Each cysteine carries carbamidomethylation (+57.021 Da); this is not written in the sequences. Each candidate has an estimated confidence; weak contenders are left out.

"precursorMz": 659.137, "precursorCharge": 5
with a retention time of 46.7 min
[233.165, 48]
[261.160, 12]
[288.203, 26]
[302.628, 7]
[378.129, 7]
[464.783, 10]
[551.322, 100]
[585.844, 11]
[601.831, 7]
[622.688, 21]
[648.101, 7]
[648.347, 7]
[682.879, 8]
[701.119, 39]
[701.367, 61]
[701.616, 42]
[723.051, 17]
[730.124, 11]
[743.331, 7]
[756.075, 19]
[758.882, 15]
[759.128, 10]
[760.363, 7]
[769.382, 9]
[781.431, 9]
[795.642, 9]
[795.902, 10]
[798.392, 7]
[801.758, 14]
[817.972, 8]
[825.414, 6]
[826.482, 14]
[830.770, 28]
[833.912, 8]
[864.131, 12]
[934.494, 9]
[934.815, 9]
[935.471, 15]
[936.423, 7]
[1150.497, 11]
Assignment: IFDDPDVSHVEGDVDPIRDLEIIREELR
Probability: 90%
Other possibilities: none
Modified residues: none | Intensity explained: 50% | Bonds covered: 11 of 27 | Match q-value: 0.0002 | Neutral mass: 3290.649 Da
Labelled peaks: 233.165 a2 | 261.160 b2 | 288.203 y2 | 378.129 FDD internal | 464.783 y7 2+ | 551.322 y13 3+ | 585.844 y9 2+ | 622.688 y15 3+ | 723.051 y18 3+ | 756.075 y19 3+ | 801.758 y20 3+ | 817.972 y13-NH3 2+ | 826.482 y13 2+ | 830.770 y21 3+ | 934.494 y24 3+

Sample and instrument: The sample was sourced from Echinococcus multilocularis. Sample details: material: metacestode vesicle tissue; method: nanoLC C18, Q Exactive, data-dependent label-free. Digestion of the proteins employed trypsin. Fragmentation was carried out by HCD.